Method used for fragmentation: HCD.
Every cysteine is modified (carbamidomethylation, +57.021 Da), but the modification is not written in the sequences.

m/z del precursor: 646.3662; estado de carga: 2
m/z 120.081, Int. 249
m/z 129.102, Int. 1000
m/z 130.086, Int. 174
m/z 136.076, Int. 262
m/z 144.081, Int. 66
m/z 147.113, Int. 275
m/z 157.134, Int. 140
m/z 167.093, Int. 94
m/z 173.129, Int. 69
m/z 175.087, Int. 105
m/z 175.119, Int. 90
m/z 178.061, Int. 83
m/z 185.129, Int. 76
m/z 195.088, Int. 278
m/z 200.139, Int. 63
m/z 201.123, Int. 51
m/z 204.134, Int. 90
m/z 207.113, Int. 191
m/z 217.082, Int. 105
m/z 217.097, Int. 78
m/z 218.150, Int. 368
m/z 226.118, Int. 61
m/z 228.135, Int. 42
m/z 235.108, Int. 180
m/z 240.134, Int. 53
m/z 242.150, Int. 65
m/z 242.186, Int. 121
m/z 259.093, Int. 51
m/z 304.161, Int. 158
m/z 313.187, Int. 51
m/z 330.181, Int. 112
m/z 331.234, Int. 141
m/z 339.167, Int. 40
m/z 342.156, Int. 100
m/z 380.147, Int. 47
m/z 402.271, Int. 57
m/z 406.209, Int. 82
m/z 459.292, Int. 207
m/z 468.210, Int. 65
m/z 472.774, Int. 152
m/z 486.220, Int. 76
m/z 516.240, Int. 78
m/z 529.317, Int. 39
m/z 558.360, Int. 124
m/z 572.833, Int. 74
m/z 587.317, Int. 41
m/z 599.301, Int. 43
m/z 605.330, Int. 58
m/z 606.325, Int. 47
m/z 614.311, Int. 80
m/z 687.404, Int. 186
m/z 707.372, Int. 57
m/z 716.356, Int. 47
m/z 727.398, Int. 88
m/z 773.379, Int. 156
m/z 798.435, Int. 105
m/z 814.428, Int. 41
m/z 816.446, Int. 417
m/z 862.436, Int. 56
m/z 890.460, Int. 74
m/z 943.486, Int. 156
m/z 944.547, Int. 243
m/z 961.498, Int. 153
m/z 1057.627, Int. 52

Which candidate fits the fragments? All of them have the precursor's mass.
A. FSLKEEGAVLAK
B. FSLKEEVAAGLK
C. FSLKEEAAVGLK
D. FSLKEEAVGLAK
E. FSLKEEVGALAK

The answer is E. Matched fragment ions of the b and y series: 15 for A, 12 for B, 11 for C, 14 for D and 17 for E.

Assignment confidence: very high, 99%
Explained peaks: 120.081 [imm F], 129.102 [y1-H2O], 130.086 [y1-NH3], 147.113 [y1], 157.134 [int. AL-CO], 185.129 [int. AL], 200.139 [y2-H2O], 201.123 [y2-NH3], 207.113 [a2], 217.097 [b2-H2O], 218.150 [y2], 228.135 [int. VGA], 235.108 [b2], 242.150 [int. GAL], 242.186 [int. LK], 259.093 [int. EE], 313.187 [int. GALA], 330.181 [b3-H2O], 331.234 [y3], 402.271 [y4], 459.292 [y5], 472.774 [y9(2+)], 529.317 [y10(2+)], 558.360 [y6], 572.833 [y11(2+)], 587.317 [b5-H2O], 605.330 [b5], 687.404 [y7], 716.356 [b6-H2O], 798.435 [y8-H2O], 816.446 [y8], 890.460 [b8], 943.486 [b9-H2O], 944.547 [y9], 961.498 [b9], 1057.627 [y10]